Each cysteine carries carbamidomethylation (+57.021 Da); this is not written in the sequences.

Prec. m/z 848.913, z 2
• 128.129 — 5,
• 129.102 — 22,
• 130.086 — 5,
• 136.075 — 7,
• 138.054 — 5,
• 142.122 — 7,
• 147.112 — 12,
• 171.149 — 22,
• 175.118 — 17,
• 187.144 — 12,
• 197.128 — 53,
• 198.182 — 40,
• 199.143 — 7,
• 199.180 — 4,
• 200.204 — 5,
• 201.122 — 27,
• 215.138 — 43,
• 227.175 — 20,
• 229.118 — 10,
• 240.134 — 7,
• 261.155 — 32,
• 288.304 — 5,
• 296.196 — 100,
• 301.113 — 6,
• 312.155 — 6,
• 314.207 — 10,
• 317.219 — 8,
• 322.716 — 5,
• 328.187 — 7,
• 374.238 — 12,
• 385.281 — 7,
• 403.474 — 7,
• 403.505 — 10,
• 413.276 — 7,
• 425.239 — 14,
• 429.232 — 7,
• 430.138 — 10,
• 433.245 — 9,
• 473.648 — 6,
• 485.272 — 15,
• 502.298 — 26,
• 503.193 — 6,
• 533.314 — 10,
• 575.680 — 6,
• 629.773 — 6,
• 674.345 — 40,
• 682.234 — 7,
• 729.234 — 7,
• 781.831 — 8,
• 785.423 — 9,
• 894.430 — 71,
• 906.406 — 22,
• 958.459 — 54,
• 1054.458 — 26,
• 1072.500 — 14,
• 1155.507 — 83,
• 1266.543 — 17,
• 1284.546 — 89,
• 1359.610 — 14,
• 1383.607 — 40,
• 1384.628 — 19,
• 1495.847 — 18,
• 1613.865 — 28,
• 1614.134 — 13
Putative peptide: LTVVETCGYGDQINK
Match confidence: 0.99
PTMs: only the fixed ones | Formula: C72H117N19O26S | Matched intensity: 65% | Protein match: Septin-10 (SEPT10, A0A3Q0KDV9) | Precursor neutral mass: 1695.811 Da
Annotated peaks: {"b3-H2O": 296.20, "y11": 1284.55, "y10": 1155.51, "y8": 894.43, "b2-H2O": 197.13, "b2": 215.14, "y12": 1383.61, "y6": 674.35, "y2": 261.16, "internal TV": 201.12, "y4": 502.30, "y9": 1054.46, "y1-H2O": 129.10, "internal VV-CO": 171.15, "y11-H2O": 1266.54, "y4-NH3": 485.27, "y1": 147.11, "a2": 187.14, "y3": 374.24, "internal VE": 229.12, "b3": 314.21, "a4": 385.28, "internal TVVE": 429.23, "b4": 413.28, "Y immonium": 136.08, "internal VV": 199.14, "internal VVE": 328.19, "internal GDQ": 301.11, "y1-NH3": 130.09}

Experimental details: Material from Schistosoma mansoni was analysed. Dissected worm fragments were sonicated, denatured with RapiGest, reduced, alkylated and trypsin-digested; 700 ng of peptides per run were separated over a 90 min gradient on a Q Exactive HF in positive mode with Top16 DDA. Sample details: material: esophageal fragment of adult worm; time: adult, 45 days after mouse infection. The peptides result from digestion with trypsin. Run on Q Exactive HF.